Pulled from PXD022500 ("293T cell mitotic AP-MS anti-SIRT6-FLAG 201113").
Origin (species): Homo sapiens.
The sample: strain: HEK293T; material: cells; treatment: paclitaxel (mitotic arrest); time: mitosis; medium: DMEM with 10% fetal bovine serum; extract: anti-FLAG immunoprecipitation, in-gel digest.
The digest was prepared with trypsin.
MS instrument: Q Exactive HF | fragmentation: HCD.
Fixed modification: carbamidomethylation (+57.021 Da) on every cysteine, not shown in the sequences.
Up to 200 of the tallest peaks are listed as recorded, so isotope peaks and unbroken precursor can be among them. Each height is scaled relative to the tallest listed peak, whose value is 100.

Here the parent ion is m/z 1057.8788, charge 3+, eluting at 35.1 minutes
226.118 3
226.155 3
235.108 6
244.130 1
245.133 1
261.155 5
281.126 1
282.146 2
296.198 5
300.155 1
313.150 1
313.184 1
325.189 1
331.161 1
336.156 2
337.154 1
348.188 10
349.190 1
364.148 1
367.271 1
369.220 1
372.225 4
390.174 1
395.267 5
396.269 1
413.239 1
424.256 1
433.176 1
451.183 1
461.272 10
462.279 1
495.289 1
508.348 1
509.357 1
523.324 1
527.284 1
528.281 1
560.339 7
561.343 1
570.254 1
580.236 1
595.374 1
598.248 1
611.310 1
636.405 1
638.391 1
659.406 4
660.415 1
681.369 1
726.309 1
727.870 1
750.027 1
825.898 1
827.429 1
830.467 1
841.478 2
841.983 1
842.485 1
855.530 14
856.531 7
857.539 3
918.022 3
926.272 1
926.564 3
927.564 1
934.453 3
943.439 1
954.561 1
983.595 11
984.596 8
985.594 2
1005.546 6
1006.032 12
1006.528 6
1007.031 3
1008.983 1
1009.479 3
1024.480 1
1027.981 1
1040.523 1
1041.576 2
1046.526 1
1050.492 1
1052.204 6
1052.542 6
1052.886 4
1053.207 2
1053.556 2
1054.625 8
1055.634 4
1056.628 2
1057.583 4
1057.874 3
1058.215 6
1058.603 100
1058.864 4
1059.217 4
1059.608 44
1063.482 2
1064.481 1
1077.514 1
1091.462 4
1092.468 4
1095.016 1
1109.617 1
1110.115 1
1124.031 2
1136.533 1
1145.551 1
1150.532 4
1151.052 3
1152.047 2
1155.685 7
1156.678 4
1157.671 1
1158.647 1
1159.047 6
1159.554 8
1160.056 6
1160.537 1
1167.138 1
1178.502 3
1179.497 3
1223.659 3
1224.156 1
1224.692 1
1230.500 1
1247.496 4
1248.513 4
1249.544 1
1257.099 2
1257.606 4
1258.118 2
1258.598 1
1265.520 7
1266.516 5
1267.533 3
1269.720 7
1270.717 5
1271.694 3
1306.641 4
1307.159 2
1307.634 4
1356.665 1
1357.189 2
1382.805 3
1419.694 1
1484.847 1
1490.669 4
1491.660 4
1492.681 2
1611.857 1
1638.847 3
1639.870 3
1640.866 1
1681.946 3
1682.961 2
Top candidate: AYTDFQNNHSSPKPTTLNTAGAPVVVISNK (prob. 99%)
Modifications: none; Molecular formula: C139H219N39O46; Calculated monoisotopic mass: 3170.5996 Da; Intensity explained: 51%; Species: Homo sapiens; Neutral mass: 3170.615 Da; Order not fixed by the main ion series: A1-Y2, P12-K13, P14-T16, P23-V24, N29-K30
Annotated peaks: 226.12 (GAP internal), 226.16 (PK internal), 235.11 (b2), 244.13 (y2-17), 261.16 (y2), 282.15 (PTT-18 internal), 296.20 (PVV internal), 300.16 (PTT internal), 325.19 (GAPV internal), 331.16 (y3-17), 336.16 (b3), 348.19 (y3), 349.19 (y3 isotope), 364.15 (TDF internal), 395.27 (PVVV internal), 396.27 (PVVV internal isotope), 413.24 (PTTL internal), 424.26 (PKPT internal), 433.18 (b4-18), 451.18 (b4), 461.27 (y4), 462.28 (y4 isotope), 508.35 (PVVVI internal), 527.28 (PTTLN internal), 560.34 (y5), 561.34 (y5 isotope), 570.25 (a5), 580.24 (b5-18), 598.25 (b5), 638.39 (PKPTTL internal), 659.41 (y6), 660.42 (y6 isotope), 726.31 (b6), 841.48 (y17^2+), 841.98 (y17^2+ isotope), 842.49 (y17^2+ 2nd isotope), 855.53 (y8), 856.53 (y8 isotope), 857.54 (y8 2nd isotope), 926.56 (y9), 927.56 (y9 isotope), 943.44 (b17-17^2+), 983.60 (y10), 984.60 (y10 isotope), 985.59 (y10 2nd isotope), 1008.98 (b18^2+), 1009.48 (b18^2+ isotope), 1050.49 (b19-18^2+), 1052.20 (parent-17^3+), 1052.54 (parent-17^3+ isotope), 1052.89 (parent-17^3+ 2nd isotope), 1054.63 (y11), 1055.63 (y11 isotope), 1057.87 (parent^3+), 1058.22 (parent^3+ isotope), 1091.46 (b9), 1092.47 (b9 isotope), 1095.02 (b20^2+), 1109.62 (y22^2+), 1110.12 (y22^2+ isotope), 1150.53 (b22-17^2+), 1155.69 (y12), 1156.68 (y12 isotope), 1159.05 (b22^2+), 1159.55 (b22^2+ isotope), 1160.06 (b22^2+ 2nd isotope), 1178.50 (b10), 1179.50 (b10 isotope), 1223.66 (y24^2+), 1224.16 (y24^2+ isotope), 1247.50 (b11-18), 1257.10 (b24^2+), 1257.61 (b24^2+ isotope), 1258.12 (b24^2+ 2nd isotope), 1265.52 (b11), 1266.52 (b11 isotope), 1269.72 (y13), 1270.72 (y13 isotope), 1306.64 (b25^2+), 1382.81 (y14), 1490.67 (b13), 1491.66 (b13 isotope), 1681.95 (y17), 1682.96 (y17 isotope)